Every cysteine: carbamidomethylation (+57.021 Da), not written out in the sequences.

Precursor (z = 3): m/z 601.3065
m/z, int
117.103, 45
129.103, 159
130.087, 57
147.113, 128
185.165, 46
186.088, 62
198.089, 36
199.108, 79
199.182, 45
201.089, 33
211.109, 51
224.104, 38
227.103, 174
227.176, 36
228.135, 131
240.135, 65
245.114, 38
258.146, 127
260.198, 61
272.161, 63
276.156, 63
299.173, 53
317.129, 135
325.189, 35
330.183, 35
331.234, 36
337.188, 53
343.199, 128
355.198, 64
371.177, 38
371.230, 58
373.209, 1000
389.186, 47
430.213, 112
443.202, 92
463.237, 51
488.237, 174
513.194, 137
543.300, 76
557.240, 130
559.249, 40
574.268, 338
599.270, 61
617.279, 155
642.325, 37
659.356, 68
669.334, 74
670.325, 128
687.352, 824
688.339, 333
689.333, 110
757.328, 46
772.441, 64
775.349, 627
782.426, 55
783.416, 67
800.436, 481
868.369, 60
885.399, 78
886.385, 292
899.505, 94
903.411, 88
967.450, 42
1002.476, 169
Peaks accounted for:
  129.103 y_1-H2O
  130.087 y_1-NH3
  147.113 y_1
  186.088 internal-GQ
  199.108 internal-PE-CO
  199.182 internal-LI-CO
  201.089 internal-AE
  227.103 internal-PE
  227.176 internal-LI
  228.135 internal-VQ
  240.135 b_2-H2O
  258.146 b_2
  276.156 y_2
  299.173 internal-GQL
  317.129 internal-MGQ
  355.198 y_3-H2O
  371.177 b_3-H2O
  373.209 y_3
  389.186 b_3
  430.213 internal-MGQL
  443.202 y_8-H2O^2+
  488.237 y_4
  557.240 b_5-NH3
  574.268 b_5
  599.270 y_5-H2O
  617.279 y_5
  659.356 a_6
  669.334 b_6-H2O
  670.325 b_6-NH3
  687.352 b_6
  772.441 a_7
  775.349 y_7
  782.426 b_7-H2O
  783.416 b_7-NH3
  800.436 b_7
  885.399 y_8-H2O
  886.385 y_8-NH3
  899.505 b_8
  903.411 y_8
  1002.476 y_9
Rank 1: KEMGQLIVQSAEDPEK - 0.99
Modified residues: none | Precursor error: +2.7 ppm | Matched intensity: 80% | Backbone bonds with an ion: 12 of 15 | Observed mass: 1800.898 Da

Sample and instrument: The sample comes from Homo sapiens. Fragmentation used: HCD.